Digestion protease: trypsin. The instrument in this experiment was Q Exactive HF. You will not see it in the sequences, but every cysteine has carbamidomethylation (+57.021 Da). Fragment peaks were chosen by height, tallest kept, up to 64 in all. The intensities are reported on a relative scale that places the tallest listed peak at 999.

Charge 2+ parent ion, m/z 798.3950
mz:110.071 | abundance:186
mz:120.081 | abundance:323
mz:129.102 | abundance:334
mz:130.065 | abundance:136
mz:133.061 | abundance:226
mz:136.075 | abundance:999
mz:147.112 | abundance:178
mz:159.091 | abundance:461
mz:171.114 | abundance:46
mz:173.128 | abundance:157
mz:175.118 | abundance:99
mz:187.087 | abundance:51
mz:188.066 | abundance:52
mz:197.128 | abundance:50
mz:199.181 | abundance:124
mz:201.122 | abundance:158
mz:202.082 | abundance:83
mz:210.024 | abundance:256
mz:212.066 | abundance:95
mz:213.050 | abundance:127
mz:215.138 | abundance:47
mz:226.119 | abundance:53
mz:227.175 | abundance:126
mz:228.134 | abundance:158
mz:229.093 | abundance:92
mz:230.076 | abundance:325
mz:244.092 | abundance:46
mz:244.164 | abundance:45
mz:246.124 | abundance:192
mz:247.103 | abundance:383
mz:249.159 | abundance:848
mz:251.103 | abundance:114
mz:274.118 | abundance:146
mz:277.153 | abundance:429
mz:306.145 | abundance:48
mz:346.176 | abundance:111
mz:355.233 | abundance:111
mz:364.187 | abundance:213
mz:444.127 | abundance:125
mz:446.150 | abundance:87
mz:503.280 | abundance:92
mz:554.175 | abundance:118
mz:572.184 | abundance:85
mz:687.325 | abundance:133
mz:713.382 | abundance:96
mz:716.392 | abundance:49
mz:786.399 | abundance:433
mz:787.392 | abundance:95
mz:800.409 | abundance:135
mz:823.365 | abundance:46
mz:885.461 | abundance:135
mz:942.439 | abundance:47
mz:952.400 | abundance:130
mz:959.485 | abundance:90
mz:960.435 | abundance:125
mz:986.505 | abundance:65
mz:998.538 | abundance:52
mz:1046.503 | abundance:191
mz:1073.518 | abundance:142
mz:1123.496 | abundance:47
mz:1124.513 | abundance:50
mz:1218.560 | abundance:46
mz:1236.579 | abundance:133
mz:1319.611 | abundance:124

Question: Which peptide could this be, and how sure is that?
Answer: {"LYSWSNEDKLINN": "90%"}

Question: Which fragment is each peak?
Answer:
133.061,y1
136.075,imm Y
159.091,imm W
199.181,int. LI-28
202.082,int. SN
227.175,int. LI
228.134,int. IN
229.093,y2-18
230.076,y2-17
244.092,int. NE
246.124,int. SW-28
247.103,y2
249.159,a2
251.103,int. YS
274.118,int. SW
277.153,b2
346.176,b3-18
364.187,b3
446.150,int. SNED
716.392,y6
942.439,y8-17
959.485,y8
1046.503,y9
1123.496,b9
1218.560,b10-18
1236.579,b10
1319.611,y11